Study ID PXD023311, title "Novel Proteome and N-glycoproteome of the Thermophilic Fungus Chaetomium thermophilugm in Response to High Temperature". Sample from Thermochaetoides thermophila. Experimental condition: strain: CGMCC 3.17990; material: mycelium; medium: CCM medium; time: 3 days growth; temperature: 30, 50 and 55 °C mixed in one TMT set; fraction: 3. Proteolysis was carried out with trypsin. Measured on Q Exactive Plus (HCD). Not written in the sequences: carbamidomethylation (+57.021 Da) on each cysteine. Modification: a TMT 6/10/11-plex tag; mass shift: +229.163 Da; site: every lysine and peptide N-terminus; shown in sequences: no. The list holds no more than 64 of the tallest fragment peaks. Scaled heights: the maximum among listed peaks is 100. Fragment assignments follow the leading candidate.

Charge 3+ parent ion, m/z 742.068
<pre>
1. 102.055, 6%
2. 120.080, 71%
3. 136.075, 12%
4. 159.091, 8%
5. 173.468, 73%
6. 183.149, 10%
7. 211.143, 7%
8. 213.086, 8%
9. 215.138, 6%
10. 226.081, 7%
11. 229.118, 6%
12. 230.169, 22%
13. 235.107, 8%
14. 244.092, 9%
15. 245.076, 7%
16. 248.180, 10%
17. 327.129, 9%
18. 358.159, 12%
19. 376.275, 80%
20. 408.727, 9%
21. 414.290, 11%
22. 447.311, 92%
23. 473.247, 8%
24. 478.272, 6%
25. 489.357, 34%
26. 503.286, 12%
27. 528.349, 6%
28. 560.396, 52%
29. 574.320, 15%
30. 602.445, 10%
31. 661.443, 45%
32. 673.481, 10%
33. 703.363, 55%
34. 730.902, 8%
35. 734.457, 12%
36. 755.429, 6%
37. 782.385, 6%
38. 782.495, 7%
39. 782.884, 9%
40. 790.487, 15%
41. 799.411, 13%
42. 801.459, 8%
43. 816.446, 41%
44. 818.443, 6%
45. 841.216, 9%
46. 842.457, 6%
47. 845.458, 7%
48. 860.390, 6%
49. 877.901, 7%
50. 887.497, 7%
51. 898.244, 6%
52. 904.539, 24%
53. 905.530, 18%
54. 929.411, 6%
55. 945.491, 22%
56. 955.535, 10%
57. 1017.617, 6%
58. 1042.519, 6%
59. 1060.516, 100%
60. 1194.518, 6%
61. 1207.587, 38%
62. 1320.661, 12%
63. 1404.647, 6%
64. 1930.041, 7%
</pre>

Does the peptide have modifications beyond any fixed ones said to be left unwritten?
None to report.

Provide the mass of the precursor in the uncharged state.
2223.182 Da, i.e. (m/z − 1.00728) × 3.

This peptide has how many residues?
The peptide has 15 residues.

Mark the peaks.
y1 +K at 376.275 | y2 +A at 447.311 | y3 +L at 560.396 | y4 +T at 661.443 | y5 +E at 790.487 | y7 +LN at 1017.617 | b2 +CI at 503.286 | b3 +A at 574.320 | b4 +E at 703.363 | b5 +L at 816.446 | b6 +E at 945.491 | b7 +D at 1060.516 | b8 +F at 1207.587 | b9 +L at 1320.661 | y6-NH3 at 887.497 | internal TL at 215.138 | internal NE-H2O at 226.081 | internal NE at 244.092 | internal ED at 245.076 | internal LED at 358.159 | immonium E at 102.055 | immonium F at 120.080 | cleaved tag at 230.169

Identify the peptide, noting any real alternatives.
CIAELEDFLNETLAK
Match probability: 0.99

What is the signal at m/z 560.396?
The m/z 560.396 peak is y3, meaning the last 3 residues (LAK), charge 1+.

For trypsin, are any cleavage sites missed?
Count: 0.

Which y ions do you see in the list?
y1, y2, y3, y4, y5 and y7.